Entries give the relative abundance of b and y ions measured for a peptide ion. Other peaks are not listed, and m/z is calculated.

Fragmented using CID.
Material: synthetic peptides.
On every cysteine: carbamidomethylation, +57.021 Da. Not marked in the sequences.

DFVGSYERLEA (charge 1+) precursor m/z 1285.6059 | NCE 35
488.283 500 [y4]
780.389 200 [y6]
867.421 200 [y7]
924.442 300 [y8]
954.432 900 [b8]
1023.511 300 [y9]
1067.516 300 [b9]
1170.579 10000 [y10]
1196.558 2000 [b10]

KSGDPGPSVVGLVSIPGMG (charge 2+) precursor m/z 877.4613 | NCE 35
361.154 5298 [y4]
388.183 600 [b4]
474.238 300 [y5]
561.270 200 [y6]
639.310 300 [b7]
640.846 100 [b14^2]
660.339 300 [y7]
697.388 700 [b15^2]
726.342 100 [b8]
745.914 400 [b16^2]
773.423 100 [y8]
774.425 500 [b17^2]
825.410 600 [b9]
830.444 1100 [y9]
839.945 3101 [b18^2]
924.479 700 [b10]
929.512 200 [y10]
1094.584 800 [b12]
1193.652 1600 [b13]
1280.684 400 [b14]
1366.740 900 [y15]
1393.769 10000 [b15]

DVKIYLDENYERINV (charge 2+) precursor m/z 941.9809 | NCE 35
343.198 400 [b3]
345.213 100 [y3]
456.282 2500 [b4]
488.753 100 [b8^2]
501.314 1899 [y4]
518.757 300 [y8^2]
619.345 1801 [b5]
627.306 200 [b10^2]
630.357 1801 [y5]
691.827 300 [b11^2]
714.344 100 [y11^2]
732.429 2300 [b6]
769.878 5098 [b12^2]
770.886 500 [y12^2]
793.420 1200 [y6]
826.420 7002 [b13^2]
834.933 5298 [y13^2]
847.456 2400 [b7]
883.441 10000 [b14^2]
884.467 9600 [y14^2]
907.463 2500 [y7]
976.499 400 [b8]
1036.506 5200 [y8]
1090.542 300 [b9]
1151.533 4600 [y9]
1253.605 500 [b10]
1264.617 4199 [y10]
1382.647 1200 [b11]
1427.680 7500 [y11]
1538.749 700 [b12]
1540.764 2700 [y12]
1651.833 600 [b13]

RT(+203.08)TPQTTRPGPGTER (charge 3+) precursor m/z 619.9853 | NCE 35
175.119 200 [y1]
357.182 300 [y7^2]
435.233 200 [y8^2]
461.235 200 [b2]
462.231 200 [y4]
485.757 600 [y9^2]
536.281 200 [y10^2]
559.283 1400 [y5]
562.283 200 [b3]
573.299 4700 [b8^2]
600.310 1899 [y11^2]
648.836 800 [y12^2]
650.336 500 [b10^2]
659.336 200 [b4]
699.360 700 [y13^2]
713.358 5400 [y7]
727.373 700 [b12^2]
777.897 900 [b13^2]
787.394 300 [b5]
842.418 10000 [b14^2]
851.424 3201 [y14^2]
888.442 200 [b6]
989.490 200 [b7]

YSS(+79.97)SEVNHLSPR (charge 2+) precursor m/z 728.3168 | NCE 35
251.103 600 [b2]
272.172 5298 [y2]
359.204 6602 [y3]
362.198 300 [y6^2]
411.733 700 [y7^2]
418.101 900 [b3]
472.288 3701 [y4]
476.254 100 [y8^2]
492.677 500 [b8^2]
505.133 300 [b4]
519.770 10000 [y9^2]
549.219 300 [b9^2]
592.735 100 [b10^2]
603.269 4800 [y10^2]
609.347 3501 [y5]
634.176 2500 [b5]
641.261 300 [b11^2]
646.785 900 [y11^2]
723.390 1600 [y6]
733.244 100 [b6]
822.458 3000 [y7]
847.287 700 [b7]
951.501 1200 [y8]
984.346 1200 [b8]
1038.533 6299 [y9]
1097.430 3101 [b9]
1184.462 1300 [b10]
1205.531 100 [y10]